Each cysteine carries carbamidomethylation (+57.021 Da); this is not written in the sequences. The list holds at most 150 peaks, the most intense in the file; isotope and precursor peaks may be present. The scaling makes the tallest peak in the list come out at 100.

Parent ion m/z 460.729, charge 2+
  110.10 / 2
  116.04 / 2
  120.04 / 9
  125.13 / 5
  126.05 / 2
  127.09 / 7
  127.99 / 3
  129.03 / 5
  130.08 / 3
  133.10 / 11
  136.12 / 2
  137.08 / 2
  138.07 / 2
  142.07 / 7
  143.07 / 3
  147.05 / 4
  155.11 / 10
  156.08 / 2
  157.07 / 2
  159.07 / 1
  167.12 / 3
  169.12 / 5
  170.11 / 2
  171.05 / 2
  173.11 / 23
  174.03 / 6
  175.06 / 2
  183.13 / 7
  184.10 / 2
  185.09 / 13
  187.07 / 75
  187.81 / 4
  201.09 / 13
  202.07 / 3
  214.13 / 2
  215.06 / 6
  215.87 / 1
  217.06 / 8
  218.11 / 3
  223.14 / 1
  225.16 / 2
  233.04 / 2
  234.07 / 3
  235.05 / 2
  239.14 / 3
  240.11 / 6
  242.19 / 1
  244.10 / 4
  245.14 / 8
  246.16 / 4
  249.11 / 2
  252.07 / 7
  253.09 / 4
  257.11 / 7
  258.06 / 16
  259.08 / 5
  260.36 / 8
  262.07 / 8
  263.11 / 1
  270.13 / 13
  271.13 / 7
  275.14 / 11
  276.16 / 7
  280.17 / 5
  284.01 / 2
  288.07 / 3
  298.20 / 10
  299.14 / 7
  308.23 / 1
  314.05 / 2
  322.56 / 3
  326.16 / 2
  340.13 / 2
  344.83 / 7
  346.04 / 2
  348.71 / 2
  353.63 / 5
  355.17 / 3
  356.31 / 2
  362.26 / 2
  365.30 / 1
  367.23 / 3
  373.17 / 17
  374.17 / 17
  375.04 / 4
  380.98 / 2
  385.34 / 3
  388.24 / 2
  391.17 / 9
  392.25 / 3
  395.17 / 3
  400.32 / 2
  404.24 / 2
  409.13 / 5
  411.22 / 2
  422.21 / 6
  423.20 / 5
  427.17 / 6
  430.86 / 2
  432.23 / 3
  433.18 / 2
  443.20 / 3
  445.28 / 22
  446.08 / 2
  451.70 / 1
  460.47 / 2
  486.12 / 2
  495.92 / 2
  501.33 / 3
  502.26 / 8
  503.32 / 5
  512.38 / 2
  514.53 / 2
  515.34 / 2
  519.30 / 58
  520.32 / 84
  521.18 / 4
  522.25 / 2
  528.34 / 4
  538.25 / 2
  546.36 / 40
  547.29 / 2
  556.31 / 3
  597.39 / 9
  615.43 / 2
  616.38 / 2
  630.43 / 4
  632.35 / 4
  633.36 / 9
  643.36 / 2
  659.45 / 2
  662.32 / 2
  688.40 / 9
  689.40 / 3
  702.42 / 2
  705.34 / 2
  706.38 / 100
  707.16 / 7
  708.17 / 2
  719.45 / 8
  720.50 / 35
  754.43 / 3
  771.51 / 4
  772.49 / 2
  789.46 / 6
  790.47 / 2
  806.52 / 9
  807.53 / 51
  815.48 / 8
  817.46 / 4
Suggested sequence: DVCTFLR[+10.0083], 99%
Calculated monoisotopic mass: 919.4461 Da; Bond coverage: 5 of 6; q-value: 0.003; Organism: Homo sapiens; Observed mass: 919.443 Da
Fragment annotation: 120.04 (immonium F), 167.12 (y_1-H2O), 185.09 (y_1), 187.07 (a_2), 215.06 (b_2), 280.17 (y_2-H2O), 298.20 (y_2), 445.28 (y_3), 446.08 (y_3 iso1), 528.34 (y_4-H2O), 546.36 (y_4), 547.29 (y_4 iso1), 688.40 (y_5-H2O), 706.38 (y_5)

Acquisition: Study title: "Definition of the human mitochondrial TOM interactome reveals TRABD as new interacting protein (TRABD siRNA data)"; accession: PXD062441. The sample material stems from Homo sapiens. Sample conditions: strain: HEK293 Flp-In T-REx; material: whole cell lysate; medium: SILAC DMEM high glucose with 10% dialyzed FBS; time: 72 h after siRNA transfection; silac mix: TRABD siRNA versus non-targeting siRNA. enzyme=trypsin. Note that the data were acquired on Orbitrap Ascend with HCD fragmentation. Fragments were measured at unit resolution, so match them within 0.5 m/z.